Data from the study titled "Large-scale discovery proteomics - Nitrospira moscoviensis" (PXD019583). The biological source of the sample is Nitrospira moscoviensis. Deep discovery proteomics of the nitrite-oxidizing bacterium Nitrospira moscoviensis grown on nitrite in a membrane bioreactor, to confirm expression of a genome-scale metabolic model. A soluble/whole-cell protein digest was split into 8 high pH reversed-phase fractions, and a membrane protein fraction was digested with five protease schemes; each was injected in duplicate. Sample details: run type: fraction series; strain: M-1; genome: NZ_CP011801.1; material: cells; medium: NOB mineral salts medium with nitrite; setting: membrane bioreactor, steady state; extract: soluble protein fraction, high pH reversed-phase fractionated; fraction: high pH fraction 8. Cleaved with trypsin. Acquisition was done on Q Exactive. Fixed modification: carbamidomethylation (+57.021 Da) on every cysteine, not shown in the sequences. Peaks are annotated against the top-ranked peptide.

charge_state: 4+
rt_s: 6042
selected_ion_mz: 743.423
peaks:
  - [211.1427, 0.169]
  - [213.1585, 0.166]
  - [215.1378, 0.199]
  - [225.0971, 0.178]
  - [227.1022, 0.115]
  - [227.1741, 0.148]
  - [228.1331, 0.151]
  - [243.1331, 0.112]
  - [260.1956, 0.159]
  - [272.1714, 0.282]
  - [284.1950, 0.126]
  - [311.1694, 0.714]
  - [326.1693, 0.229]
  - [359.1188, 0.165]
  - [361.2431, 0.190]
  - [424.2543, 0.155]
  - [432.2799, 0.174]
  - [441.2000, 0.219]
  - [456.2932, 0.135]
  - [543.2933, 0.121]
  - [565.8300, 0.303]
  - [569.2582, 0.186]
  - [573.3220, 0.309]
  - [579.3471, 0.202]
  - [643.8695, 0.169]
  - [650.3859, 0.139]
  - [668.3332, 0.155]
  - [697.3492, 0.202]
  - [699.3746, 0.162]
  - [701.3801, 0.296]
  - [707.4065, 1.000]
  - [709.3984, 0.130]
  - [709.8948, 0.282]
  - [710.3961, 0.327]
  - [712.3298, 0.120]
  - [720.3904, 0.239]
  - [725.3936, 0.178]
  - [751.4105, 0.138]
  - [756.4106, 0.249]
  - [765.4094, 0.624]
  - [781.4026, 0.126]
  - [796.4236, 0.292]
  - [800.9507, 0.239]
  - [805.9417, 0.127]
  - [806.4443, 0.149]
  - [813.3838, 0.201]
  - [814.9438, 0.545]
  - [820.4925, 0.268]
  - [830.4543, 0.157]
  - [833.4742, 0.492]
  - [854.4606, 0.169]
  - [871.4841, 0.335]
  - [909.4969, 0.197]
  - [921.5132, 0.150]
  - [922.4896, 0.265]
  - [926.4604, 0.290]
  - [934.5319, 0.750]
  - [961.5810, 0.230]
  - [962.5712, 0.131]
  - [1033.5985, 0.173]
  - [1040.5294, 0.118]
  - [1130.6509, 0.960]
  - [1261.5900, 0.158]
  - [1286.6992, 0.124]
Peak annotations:
211.1427 → internal-PI
213.1585 → internal-VL
215.1378 → internal-TI
228.1331 → internal-QV
260.1956 → y2
311.1694 → internal-PVN
326.1693 → internal-PID
359.1188 → internal-DDQ
361.2431 → y3
424.2543 → internal-PVNL
432.2799 → y4
565.8300 → y11 2+
569.2582 → internal-PIDDQ
573.3220 → b5
579.3471 → y5
643.8695 → b11 2+
650.3859 → y6
701.3801 → b12 2+
707.4065 → y7
720.3904 → b6
756.4106 → b13-H2O 2+
765.4094 → b13 2+
805.9417 → b14-H2O 2+
806.4443 → b14-H2O 2+ M+1
814.9438 → b14 2+
820.4925 → y8
833.4742 → b7
871.4841 → b15 2+
934.5319 → y9
1033.5985 → y10
1130.6509 → y11
Putative peptide: KTITEFLKPIDDQVLVPVNLGAFATIK 0.99
Chemical formula: C139H228N32O39 | Calculated mass: 2969.6841 Da | Neutral mass: 2969.663 Da | Stretches of unproven order: K1-E5, K8-D11, I26-K27